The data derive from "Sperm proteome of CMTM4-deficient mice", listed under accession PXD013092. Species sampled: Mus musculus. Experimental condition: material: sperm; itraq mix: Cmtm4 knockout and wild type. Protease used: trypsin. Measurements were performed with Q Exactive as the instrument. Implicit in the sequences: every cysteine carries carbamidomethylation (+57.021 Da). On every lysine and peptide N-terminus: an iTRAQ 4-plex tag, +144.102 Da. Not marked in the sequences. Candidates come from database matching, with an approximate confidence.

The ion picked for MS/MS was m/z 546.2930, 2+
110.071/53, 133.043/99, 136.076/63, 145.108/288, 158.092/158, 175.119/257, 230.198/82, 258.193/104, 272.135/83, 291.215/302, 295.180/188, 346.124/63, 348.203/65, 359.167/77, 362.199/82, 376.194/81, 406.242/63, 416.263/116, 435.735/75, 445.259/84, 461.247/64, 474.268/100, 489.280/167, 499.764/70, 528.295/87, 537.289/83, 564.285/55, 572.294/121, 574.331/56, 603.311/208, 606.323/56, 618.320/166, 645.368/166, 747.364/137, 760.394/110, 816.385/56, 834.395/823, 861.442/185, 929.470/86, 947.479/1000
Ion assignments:
mz,ion
175.12,y1
376.19,y4
489.28,y5
618.32,y6
747.36,y7
834.40,y8
258.19,b1
474.27,b3
603.31,b4
158.09,y1-NH3
272.14,y3-NH3
359.17,y4-NH3
816.39,y8-H2O
230.20,a1
537.29,precursor-H2O²⁺
346.12,internal SEE
145.11,tag ion
Likeliest peptide: LSEELSGGR [99%]
Modifications: only the fixed ones | Theoretical neutral mass: 1090.5740 Da | Precursor mass error: -2.4 ppm | Cleavages seen: 6 of 8 | Taxon: Mus musculus | Residues whose order the peaks leave open: S6-G8